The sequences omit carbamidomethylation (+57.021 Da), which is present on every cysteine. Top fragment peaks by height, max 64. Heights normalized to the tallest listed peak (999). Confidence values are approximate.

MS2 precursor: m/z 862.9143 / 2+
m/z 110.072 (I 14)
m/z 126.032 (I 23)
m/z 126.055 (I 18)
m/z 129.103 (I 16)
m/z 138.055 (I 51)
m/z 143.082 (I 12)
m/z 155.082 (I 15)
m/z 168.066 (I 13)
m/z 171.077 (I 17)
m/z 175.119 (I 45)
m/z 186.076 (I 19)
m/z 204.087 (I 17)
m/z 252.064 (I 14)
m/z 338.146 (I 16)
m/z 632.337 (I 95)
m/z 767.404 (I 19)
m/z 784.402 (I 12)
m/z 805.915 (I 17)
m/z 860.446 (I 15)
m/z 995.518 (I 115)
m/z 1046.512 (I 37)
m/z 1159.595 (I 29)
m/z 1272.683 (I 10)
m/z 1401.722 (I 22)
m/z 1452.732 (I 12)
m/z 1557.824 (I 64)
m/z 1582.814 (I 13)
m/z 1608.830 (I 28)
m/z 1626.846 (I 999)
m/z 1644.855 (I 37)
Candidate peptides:
1) S[+79.9663]REILGEIDVQTER, probability 99%
Mods: phosphorylation on S1; Chemical formula: C68H118N21O29P; Calculated monoisotopic mass: 1723.8142 Da; Explained intensity: 26%; Bonds covered: 8 of 13; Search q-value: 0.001; Source protein: PLAT domain-containing protein (A0A913Y9F3); Location: 327-340; Taxon: Exaiptasia diaphana; Measured neutral mass: 1723.814 Da; Stretches of unproven order: G6-E7, I8-D9, V10-E13
Ion assignments: y1 175.119 | y5 632.337 | b7-H3PO4 767.404 | y7 860.446 | b9-H3PO4 995.518 | y9 1046.512 | y10 1159.595 | y11 1272.683 | y12 1401.722 | b13-H3PO4 1452.732 | y13 1557.824

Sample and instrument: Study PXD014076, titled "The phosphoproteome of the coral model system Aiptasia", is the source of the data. Derived from Exaiptasia diaphana. Urea lysis, FASP trypsin/Lys-C digestion, high pH reversed-phase fractionation, TiO2 phosphopeptide enrichment, nanoLC on C18 with Q Exactive HF (DDA) or Orbitrap Fusion Lumos (DIA). Conditions of this sample: material: whole anemones; extract: TiO2 phosphopeptide enrichment after high pH fractionation. Enzyme: trypsin. Fragments with a clear isotope pattern were recalculated as singly charged ions.